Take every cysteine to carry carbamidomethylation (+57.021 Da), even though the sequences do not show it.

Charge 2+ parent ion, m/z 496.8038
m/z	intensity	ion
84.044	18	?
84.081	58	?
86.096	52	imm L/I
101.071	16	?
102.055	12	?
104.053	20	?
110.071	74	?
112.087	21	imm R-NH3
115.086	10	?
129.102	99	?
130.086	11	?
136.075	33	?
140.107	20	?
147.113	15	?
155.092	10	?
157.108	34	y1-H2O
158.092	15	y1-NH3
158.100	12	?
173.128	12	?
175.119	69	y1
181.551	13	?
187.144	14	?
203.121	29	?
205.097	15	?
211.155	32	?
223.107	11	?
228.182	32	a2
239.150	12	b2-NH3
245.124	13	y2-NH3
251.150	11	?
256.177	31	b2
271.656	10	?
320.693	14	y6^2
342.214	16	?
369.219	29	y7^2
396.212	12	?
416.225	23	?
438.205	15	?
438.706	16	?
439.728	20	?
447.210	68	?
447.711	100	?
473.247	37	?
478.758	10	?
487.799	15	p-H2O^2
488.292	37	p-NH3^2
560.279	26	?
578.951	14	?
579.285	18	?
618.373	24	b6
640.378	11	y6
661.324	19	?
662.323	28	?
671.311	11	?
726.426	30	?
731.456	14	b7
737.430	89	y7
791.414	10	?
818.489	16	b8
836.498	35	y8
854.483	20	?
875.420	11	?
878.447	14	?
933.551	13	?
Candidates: {"RVPPPALSR": 0.99}
PTMs: none
Chemical formula: C44H77N15O11
Calculated monoisotopic mass: 991.5927 Da
Error: +0.4 ppm
Explained intensity: 34%
Bonds covered: 6 of 8
Measured neutral mass: 991.593 Da
Residues whose order the peaks leave open: P4-A6

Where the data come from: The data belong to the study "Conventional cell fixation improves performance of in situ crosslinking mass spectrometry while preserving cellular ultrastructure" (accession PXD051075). Species in the dataset: Escherichia coli and Homo sapiens. Recorded for this sample: strain: A549; material: cells; treatment: 4% formaldehyde fixation; dose: 1 mM labeling reagent; time: 30 min labeling; medium: Ham's F-12K with 10% FBS. Enzyme: trypsin. Mass spectrometer Orbitrap Eclipse, fragmentation HCD.